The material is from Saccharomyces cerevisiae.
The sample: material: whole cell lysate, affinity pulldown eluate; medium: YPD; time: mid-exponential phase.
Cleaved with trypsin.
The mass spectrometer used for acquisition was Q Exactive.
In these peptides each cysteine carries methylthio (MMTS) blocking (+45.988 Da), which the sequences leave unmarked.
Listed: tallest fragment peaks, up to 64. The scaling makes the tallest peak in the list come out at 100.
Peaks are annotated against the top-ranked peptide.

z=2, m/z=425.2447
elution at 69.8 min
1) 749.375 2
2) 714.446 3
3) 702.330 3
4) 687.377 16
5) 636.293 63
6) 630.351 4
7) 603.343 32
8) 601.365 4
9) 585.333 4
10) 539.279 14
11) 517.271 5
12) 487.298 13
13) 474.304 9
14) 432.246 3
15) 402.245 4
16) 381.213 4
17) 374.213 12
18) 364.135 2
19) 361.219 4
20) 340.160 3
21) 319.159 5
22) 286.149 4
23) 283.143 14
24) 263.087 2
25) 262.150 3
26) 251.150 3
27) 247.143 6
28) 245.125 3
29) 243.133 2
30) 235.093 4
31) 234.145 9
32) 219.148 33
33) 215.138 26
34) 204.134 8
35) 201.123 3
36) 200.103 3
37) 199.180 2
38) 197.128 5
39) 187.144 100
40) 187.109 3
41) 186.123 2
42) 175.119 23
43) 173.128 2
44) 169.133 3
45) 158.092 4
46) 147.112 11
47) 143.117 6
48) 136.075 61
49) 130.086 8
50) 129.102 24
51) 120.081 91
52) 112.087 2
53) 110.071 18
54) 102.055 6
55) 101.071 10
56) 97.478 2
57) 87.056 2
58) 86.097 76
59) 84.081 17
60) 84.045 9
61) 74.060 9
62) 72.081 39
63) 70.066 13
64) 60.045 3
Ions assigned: y1+ = 175.119; y2+ = 262.150; y3+ = 361.219; y4+ = 474.304; y5+ = 603.343; b2+ = 247.143; y1-NH3+ = 158.092; y2-NH3+ = 245.125; y5-H2O+ = 585.333; a2+ = 219.148; imm. S = 60.045; imm. V = 72.081; imm. E-H2O = 84.045; imm. L/I = 86.097; imm. E = 102.055; imm. R-NH3 = 112.087; imm. F = 120.081
Suggested sequence: FVEIVSR
Chance of being right: 98%
Share of listed intensity explained: 39%
Source protein: Anaphase-promoting complex subunit 11 (APC11, Q12157)
Organism: Saccharomyces cerevisiae
Stretches of unproven order: F1-V2